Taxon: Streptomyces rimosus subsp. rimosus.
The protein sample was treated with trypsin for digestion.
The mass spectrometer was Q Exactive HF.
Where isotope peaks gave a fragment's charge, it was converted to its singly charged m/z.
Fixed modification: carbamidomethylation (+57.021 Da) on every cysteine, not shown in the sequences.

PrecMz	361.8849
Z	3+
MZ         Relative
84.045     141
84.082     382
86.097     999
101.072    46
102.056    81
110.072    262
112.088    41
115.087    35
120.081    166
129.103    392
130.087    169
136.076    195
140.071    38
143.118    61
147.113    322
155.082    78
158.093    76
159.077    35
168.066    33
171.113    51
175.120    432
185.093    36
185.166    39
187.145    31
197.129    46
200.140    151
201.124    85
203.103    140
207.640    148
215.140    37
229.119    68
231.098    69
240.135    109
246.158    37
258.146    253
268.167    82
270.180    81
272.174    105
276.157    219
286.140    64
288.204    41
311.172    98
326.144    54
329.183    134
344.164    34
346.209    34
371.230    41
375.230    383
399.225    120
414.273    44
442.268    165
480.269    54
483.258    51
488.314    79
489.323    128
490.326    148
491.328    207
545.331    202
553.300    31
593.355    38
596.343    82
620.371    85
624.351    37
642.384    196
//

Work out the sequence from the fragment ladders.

With a charge of 3+, the precursor at m/z 361.8849 amounts to 1082.633 Da as a neutral molecule.

The y series goes from the C-terminus, and its starting value is water plus a proton (19.018):
y1 147.113: +128.095 = K
y2 276.157: +129.044 = E
y4 488.314: +212.157 = a gap that could be L/I + V
y5 545.331: +57.017 = G
y6 642.384: +97.053 = P
The whole peptide (MH+) lies 441.26 above the last y ion, matching a stretch that the mass alone does not identify

Starting from a proton (1.007), the b series reads from the N-terminus:
b2 200.140: +199.133 = a gap that could be A + K
b3 329.183: +129.043 = E
b4 442.268: +113.085 = L/I
b6 596.343: +154.075 = a gap that could be G + P

Putting the steps together: {199.133}ELPG{212.157}EK. This is not a full sequence. L stands for leucine or isoleucine, which have the same mass.

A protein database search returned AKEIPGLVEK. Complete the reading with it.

- AK: calculated 199.132, observed 199.133
- LV: calculated 212.152, observed 212.157
The peptide's calculated mass is 1082.634 Da.

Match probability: 0.99
Annotated peaks:
Imm-E-H2O 84.045
Imm-K-NH3 84.082
Imm-L/I 86.097
Imm-E 102.056
y1-H2O 129.103
y1-NH3 130.087
int GL-CO 143.118
y1 147.113
int PG 155.082
int GL 171.113
b2 200.140
int VE-CO 201.124
int VE 229.119
y2-H2O 258.146
int IPG 268.167
int GLV 270.180
y2 276.157
b3-H2O 311.172
b3 329.183
b7-H2O^2 346.209
int KEI 371.230
int GLVE 399.225
a4 414.273
b4 442.268
y4 488.314
y5 545.331
b6 596.343
y6 642.384